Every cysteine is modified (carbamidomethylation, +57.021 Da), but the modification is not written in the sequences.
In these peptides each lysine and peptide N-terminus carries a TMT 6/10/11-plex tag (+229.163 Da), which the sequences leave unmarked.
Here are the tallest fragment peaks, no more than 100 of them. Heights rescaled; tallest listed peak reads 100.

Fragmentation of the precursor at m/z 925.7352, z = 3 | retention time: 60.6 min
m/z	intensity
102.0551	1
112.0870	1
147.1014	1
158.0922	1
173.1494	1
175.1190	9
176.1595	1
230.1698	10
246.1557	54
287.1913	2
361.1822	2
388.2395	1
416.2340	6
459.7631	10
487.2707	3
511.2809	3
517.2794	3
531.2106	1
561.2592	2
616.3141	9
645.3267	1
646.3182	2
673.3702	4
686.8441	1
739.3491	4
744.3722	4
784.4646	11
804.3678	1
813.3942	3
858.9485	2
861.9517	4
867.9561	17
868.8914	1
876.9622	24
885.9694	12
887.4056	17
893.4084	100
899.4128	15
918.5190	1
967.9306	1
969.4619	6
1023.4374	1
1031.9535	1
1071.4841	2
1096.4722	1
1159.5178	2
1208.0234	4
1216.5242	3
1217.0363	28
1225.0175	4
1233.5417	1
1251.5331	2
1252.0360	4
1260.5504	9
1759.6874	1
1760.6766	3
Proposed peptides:
- GEAEQS(ph)EEEGEEEDKAEDAR [confident, 99%]
Modifications: phosphorylation on S6
Formula: C102[13C]8H174N27[15N]2O52P
Calculated monoisotopic mass: 2774.1809 Da
Mass error: +1.0 ppm
Matched intensity: 33%
Neutral mass: 2774.184 Da
Residues whose order the peaks leave open: S6-E9, G10-E11, A16-E17
Matched peaks:
175.1190,y(1)
246.1557,y(2)
361.1822,y(3)
561.2592,y(5)
918.5190,y(6)
459.7631,y(6)++
517.2794,y(7)++
646.3182,y(9)++
739.3491,y(11)++
287.1913,b(1)
416.2340,b(2)
487.2707,b(3)
616.3141,b(4)
744.3722,b(5)
158.0922,y(1)-NH3
813.3942,b(6)-H3PO4
1071.4841,b(8)-H3PO4
1759.6874,b(14)-H3PO4
1216.5242,b(18)-H3PO4++
388.2395,a(2)
673.3702,int EDKA
102.0551,Imm-E
112.0870,Imm-R-NH3
230.1698,intact tag

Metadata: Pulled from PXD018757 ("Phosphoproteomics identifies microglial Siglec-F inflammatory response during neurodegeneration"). Organism: Mus musculus. Recorded for this sample: method: TMT labelled, phosphopeptide enrichment, LC-MS/MS. The peptides come from proteins digested with trypsin. MS2 fragmentation method: HCD.